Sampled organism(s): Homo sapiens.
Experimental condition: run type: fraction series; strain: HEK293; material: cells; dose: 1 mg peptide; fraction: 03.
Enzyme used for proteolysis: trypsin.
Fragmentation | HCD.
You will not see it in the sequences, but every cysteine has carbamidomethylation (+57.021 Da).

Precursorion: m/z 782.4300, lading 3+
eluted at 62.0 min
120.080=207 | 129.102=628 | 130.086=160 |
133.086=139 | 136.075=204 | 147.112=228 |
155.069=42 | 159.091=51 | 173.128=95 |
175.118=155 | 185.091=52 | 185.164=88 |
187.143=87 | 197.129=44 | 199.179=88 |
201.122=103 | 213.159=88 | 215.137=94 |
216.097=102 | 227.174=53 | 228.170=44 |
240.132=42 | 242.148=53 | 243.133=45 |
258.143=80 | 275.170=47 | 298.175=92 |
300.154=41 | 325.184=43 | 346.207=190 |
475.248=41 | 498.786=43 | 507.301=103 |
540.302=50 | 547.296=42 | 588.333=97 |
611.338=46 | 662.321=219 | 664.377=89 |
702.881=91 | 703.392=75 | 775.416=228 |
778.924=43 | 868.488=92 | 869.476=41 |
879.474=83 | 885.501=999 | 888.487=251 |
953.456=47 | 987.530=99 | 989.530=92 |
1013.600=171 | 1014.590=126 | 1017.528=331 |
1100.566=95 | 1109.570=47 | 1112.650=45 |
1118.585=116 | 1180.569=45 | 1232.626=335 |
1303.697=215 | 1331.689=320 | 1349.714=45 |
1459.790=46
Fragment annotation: y1 +K 147.112 | y2 +Q 275.170 | y3 +A 346.207 | y4 +E 475.248 | y5 +L 588.333 | y8 +PSI 885.501 | y9 +K 1013.600 | y9++ 507.301 | y10 +V 1112.650 | y12++ +TN 664.377 | b4 547.296 | b5 +D 662.321 | b6 +I 775.416 | b7 +I 888.487 | b8 +E 1017.528 | b9 +T 1118.585 | b10 +N 1232.626 | b11 +V 1331.689 | b12 +K 1459.790 | b13++ +P 778.924 | y1-H2O 129.102 | y1-NH3 130.086 | y2-NH3 258.143 | y8-NH3 868.488 | y9-NH3++ 498.786 | b9-H2O 1100.566 | a11 1303.697 | int(SI-CO) 173.128 | int(PS) 185.091 | int(II-CO) 199.179 | int(SI) 201.122 | int(IE-CO) 215.137 | int(TN) 216.097 | int(II) 227.174 | int(VK) 228.170 | int(IE) 243.133 | int(PSI) 298.175 | int(PSILE) 540.302 | int(PSILEA) 611.338 | Imm-Y 136.075
First choice: YNRLDIIETNVKPSILEAQK selected as M+1
How sure: probable
Competing matches: none
Modified residues: none
Monoisotopic mass: 2343.2798 Da
Matched intensity: 77%
Cleavages seen: 15 of 19
Protein match: Elongator complex protein 1 (ELP1, O95163)
Residues: 1099-1118
Taxon: Homo sapiens
Precursor neutral mass: 2344.268 Da (M+1 peak)